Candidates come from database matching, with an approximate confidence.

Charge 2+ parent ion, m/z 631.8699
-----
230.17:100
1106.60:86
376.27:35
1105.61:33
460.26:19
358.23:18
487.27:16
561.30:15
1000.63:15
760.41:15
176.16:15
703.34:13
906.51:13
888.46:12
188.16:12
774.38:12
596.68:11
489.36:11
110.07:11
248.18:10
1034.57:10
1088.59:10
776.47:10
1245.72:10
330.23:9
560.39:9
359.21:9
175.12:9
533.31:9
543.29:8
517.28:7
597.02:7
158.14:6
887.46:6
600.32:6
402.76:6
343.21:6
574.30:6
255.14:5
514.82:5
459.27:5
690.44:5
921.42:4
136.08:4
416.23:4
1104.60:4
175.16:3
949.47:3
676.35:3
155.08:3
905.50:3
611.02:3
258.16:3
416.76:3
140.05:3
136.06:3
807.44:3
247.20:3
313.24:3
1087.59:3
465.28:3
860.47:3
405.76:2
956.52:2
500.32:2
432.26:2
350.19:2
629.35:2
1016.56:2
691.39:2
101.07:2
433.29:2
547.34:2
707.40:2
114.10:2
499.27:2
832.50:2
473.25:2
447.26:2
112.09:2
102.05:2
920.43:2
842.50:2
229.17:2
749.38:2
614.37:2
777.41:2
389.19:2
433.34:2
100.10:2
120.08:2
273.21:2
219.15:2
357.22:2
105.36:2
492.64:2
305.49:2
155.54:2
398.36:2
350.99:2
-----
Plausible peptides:
1. [+229.1629]-QESEALK[+229.1629]	0.98
Modifications: a TMT 6/10/11-plex tag on the N-terminus and a TMT 6/10/11-plex tag on K7 | Cleavages seen: 6 of 6 | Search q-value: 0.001 | Protein: Uncharacterized protein (NEMVEDRAFT_v1g105798, A7S5Z1) | Residues: 9-15 | Precursor neutral mass: 1261.725 Da
Ion assignments: y1 (376.27); y2 (489.36); y3 (560.39); y5 (776.47); y6 (905.50); b1 (358.23); b2 (487.27); b3 (574.30); b4 (703.34); b5 (774.38); b6 (887.46); a1 (330.23); a2 (459.27); imm(Q) (101.07); imm(E) (102.05); cleaved tag (230.17)

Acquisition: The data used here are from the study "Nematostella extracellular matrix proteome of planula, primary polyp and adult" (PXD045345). Sample species: Nematostella vectensis. Sample details: material: decellularized mesoglea (extracellular matrix). Protein cleavage by trypsin. Acquisition was done on Q Exactive.